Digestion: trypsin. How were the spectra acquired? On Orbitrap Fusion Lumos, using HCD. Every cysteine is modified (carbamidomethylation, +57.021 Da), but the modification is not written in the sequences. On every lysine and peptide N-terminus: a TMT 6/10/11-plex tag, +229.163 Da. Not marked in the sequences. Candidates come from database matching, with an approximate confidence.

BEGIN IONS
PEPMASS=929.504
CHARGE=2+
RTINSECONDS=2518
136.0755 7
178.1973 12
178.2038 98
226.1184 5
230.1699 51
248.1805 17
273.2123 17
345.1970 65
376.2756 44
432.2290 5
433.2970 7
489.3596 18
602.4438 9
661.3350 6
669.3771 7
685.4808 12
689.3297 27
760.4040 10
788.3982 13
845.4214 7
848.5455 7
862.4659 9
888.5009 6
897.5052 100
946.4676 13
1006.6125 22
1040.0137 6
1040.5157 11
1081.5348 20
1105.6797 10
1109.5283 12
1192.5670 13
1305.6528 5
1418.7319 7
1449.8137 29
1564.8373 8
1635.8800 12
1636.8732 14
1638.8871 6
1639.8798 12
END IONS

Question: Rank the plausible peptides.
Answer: N(+0.98)SQEVGTYM(+15.99)LLK
Certainty: very strong

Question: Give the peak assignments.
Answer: 136.0755 is imm Y, 230.1699 is intact tag, 345.1970 is b1+, 376.2756 is y1+, 432.2290 is b2+, 489.3596 is y2+, 602.4438 is y3+, 661.3350 is a4+, 685.4808 is y4-CH4SO+, 689.3297 is b4+, 760.4040 is a5+, 788.3982 is b5+, 845.4214 is b6+, 848.5455 is y5-CH4SO+, 897.5052 is precursor-CH4SO++, 946.4676 is b7+, 1006.6125 is y7-CH4SO+, 1081.5348 is a8+, 1105.6797 is y8-CH4SO+, 1109.5283 is b8+, 1192.5670 is b9-CH4SO+, 1305.6528 is b10-CH4SO+, 1418.7319 is b11-CH4SO+, 1449.8137 is y11-CH4SO+